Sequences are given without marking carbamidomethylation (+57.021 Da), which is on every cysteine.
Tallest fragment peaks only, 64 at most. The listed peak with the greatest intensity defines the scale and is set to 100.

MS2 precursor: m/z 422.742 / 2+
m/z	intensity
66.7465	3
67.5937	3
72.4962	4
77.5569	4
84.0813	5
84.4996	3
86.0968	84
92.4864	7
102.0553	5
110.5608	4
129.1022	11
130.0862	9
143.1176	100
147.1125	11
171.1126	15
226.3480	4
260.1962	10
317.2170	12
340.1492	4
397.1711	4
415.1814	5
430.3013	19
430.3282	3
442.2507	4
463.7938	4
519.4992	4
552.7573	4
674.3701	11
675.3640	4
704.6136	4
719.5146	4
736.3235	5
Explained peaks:
- y1 +K, 147.1125
- y2 +L, 260.1962
- y3 +G, 317.2170
- y4 +L, 430.3013
- y6 +ED, 674.3701
- b2 +GL, 171.1126
- b4 +ED, 415.1814
- y1-H2O, 129.1022
- y1-NH3, 130.0862
- b4-H2O, 397.1711
- a2, 143.1176
- Imm-K-NH3, 84.0813
- Imm-L/I, 86.0968
- Imm-E, 102.0553
Suggested sequence: GLEDLGLK
Probability: 0.99
Competing matches: none
PTMs: none; Calculated mass: 843.4702 Da; Intensity explained: 81%; Bonds covered: 5 of 7; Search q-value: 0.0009

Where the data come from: Source organism: Sparus aurata. The sample: material: liver; trial: overcrowding; time: 54 days. The sample was digested using trypsin. The spectra were recorded on Q Exactive.